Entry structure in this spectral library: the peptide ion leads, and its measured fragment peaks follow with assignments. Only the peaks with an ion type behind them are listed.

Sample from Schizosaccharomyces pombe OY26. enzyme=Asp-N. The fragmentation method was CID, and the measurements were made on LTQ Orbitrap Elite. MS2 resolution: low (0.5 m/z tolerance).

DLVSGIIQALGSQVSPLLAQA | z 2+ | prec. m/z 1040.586
612.4 270 y6
698.3 95 b7
699.3 646 y7
798.5 101 y8
826.4 110 b8
897.6 313 b9
926.5 148 y9
982.6 215 a10
996.5 193 y10-17
1010.6 895 b10
1011.8 474 b10 13C
1067.6 205 b11
1070.6 654 y11
1183.7 104 y12
1254.6 249 y13
1255.7 184 y13 13C
1363.8 110 b14-18
1364.8 151 y14-18 or b14-17
1381.8 506 b14
1382.8 999 y14
1383.9 177 y14 13C
1468.8 356 b15
1495.8 139 y15
1496.7 130 y15 13C
1792.0 154 b18
1863.2 102 b19
Est. probability: 99%

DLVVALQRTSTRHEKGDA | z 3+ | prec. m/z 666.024
201.0 451 a2
229.0 361 b2
328.2 301 b3
590.4 803 y16^3
628.0 393 y17^3
629.4 218 y11^2
636.7 999 b17^3
693.6 223 y12^2
741.3 569 y13-18^2 or y13-17^2
750.4 922 y13^2
785.3 381 y14^2
868.2 356 b15^2
Est. probability: 99%